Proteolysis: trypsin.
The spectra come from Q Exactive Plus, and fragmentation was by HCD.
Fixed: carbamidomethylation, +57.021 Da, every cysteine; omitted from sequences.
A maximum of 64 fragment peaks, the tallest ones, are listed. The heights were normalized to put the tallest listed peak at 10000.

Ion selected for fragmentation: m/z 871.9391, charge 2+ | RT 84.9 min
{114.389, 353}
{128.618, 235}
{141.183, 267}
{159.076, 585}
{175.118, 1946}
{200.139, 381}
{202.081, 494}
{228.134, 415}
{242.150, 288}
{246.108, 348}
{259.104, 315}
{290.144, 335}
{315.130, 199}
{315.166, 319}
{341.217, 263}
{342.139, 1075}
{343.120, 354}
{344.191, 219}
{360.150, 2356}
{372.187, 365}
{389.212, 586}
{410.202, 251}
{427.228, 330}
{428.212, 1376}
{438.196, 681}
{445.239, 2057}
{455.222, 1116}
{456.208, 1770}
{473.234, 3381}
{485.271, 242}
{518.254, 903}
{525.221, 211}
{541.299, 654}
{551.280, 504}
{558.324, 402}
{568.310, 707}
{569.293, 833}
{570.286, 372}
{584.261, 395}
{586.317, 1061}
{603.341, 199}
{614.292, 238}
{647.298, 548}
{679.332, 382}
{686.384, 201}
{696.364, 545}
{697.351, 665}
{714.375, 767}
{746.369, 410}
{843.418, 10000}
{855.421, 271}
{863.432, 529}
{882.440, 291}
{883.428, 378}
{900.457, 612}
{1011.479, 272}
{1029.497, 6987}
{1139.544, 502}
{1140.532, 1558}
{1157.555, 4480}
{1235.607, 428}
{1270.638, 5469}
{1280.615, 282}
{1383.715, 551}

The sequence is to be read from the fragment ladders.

The precursor appears at m/z 871.9391 with charge 2+; its neutral mass is 1741.864 Da.

Start at 19.018 (water plus a proton) and follow the y series from the C-terminus:
y1 175.118: +156.100 = R
y2 290.144: +115.026 = D
y3 389.212: +99.068 = V
y4 518.254: +129.042 = E
y5 647.298: +129.044 = E
y6 746.369: +99.071 = V
y7 843.418: +97.049 = P
y8 1029.497: +186.079 = W
y9 1157.555: +128.058 = Q
y10 1270.638: +113.083 = L/I
y11 1383.715: +113.077 = L/I
Intact peptide (MH+) less the final y ion: 359.16 = a gap of unknown composition

The b-ion series, read from the N-terminus, with a start of 1.007 (one proton):
b2 159.076: +158.069 = a gap that could be A + S, or G + T
b3 246.108: +87.032 = S
b4 360.150: +114.042 = N
b5 473.234: +113.084 = L/I
b6 586.317: +113.083 = L/I
b7 714.375: +128.058 = Q
b8 900.457: +186.082 = W

These steps get as far as <gap 158.069>SNLLQWPVEEVDR, leaving the gaps open. Each L may be isoleucine.

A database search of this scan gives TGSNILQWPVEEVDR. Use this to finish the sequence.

TG accounts for the 158.069 gap (calc. 158.069).
Total: 1741.864 Da calculated, 1741.864 Da from the precursor.

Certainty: 0.99
What each peak is: b2+ at 159.08, y1+ at 175.12, int NI-CO at 200.14, int SN at 202.08, int NI at 228.13, int LQ at 242.15, b3+ at 246.11, int GSN at 259.10, y2+ at 290.14, int SNI at 315.17, int NIL at 341.22, b4-H2O+ at 342.14, b4-NH3+ at 343.12, b4+ at 360.15, y3-NH3+ at 372.19, y3+ at 389.21, a5+ at 445.24, b5-H2O+ at 455.22, b5-NH3+ at 456.21, b5+ at 473.23, y4+ at 518.25, a6+ at 558.32, b6-H2O+ at 568.31, b6-NH3+ at 569.29, b6+ at 586.32, y5+ at 647.30, a7+ at 686.38, b7-H2O+ at 696.36, b7-NH3+ at 697.35, b7+ at 714.38, y6+ at 746.37, y7+ at 843.42, b8-H2O+ at 882.44, b8-NH3+ at 883.43, b8+ at 900.46, y8-H2O+ at 1011.48, y8+ at 1029.50, y9-H2O+ at 1139.54, y9-NH3+ at 1140.53, y9+ at 1157.56, y10+ at 1270.64, y11+ at 1383.72